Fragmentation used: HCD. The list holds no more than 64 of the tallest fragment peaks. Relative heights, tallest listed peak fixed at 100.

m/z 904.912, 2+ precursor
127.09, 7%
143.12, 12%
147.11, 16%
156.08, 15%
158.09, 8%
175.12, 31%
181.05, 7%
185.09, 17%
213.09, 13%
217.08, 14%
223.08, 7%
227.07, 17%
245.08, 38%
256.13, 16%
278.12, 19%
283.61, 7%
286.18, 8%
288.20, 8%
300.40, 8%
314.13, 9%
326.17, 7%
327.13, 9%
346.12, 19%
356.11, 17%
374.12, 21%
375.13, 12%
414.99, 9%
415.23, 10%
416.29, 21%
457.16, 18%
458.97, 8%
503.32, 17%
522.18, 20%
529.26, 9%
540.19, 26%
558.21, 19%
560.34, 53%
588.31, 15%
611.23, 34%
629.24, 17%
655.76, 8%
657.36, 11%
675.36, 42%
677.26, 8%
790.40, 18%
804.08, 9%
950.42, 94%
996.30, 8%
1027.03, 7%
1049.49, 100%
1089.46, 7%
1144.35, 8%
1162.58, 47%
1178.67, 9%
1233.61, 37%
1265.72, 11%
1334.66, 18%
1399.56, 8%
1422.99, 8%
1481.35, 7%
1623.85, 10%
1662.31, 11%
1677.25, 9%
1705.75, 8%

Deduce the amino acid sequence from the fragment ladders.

Precursor m/z 904.912, charge 2+, neutral mass 1807.809 Da.

Beginning at water plus a proton (19.018), read the y ions from the C-terminus:
y1 147.11: +128.09 = K
y(n) 416.29: +269.18 = tentatively L/I + R, order unknown
y(n) 503.32: +87.03 = S
y(n) 560.34: +57.02 = G
y(n) 675.36: +115.02 = perhaps D
y(n) 790.40: +115.04 = D
y(n) 950.42: +160.02 = C(+57.02)
y(n) 1049.49: +99.07 = V
y(n) 1162.58: +113.09 = L/I
y(n) 1233.61: +71.03 = A
y(n) 1334.66: +101.05 = T
Intact peptide (MH+) less the final y ion: 474.16 = a gap, left open

b series, N-terminal residue first, counted from a proton (1.007):
b2 245.08: +244.07 = tentatively D + E, or M(+15.99) + P, order unknown
b3 374.12: +129.04 = E

Between the cleavages of b 374.12 and y 1334.66, by the precursor mass: 101.04 = T

These singly charged ions give only part of the sequence: (244.07 Da)ETTALVC(+57.02)D(115.02 Da)GS(269.18 Da)K. Each L may be isoleucine.

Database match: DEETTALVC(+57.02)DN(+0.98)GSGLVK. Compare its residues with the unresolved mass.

Gap 244.07 -> DE (244.070)
Gap 115.02 -> N(+0.98) (115.027)
Gap 269.18 -> GLV (269.174)
Whole peptide: calculated 1807.815 Da, measured 1807.809.

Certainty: almost certain, 99%
What each peak is: 147.11 -> y1; 217.08 -> a2; 227.07 -> b2-H2O; 245.08 -> b2; 286.18 -> internal TAL; 346.12 -> a3; 356.11 -> b3-H2O; 374.12 -> b3; 375.13 -> internal VC(+57.02)D; 416.29 -> y4; 457.16 -> b4-H2O; 503.32 -> y5; 558.21 -> b5-H2O; 560.34 -> y6; 629.24 -> b6-H2O; 657.36 -> y7-H2O; 675.36 -> y7; 790.40 -> y8; 950.42 -> y9; 1049.49 -> y10; 1162.58 -> y11; 1233.61 -> y12; 1334.66 -> y13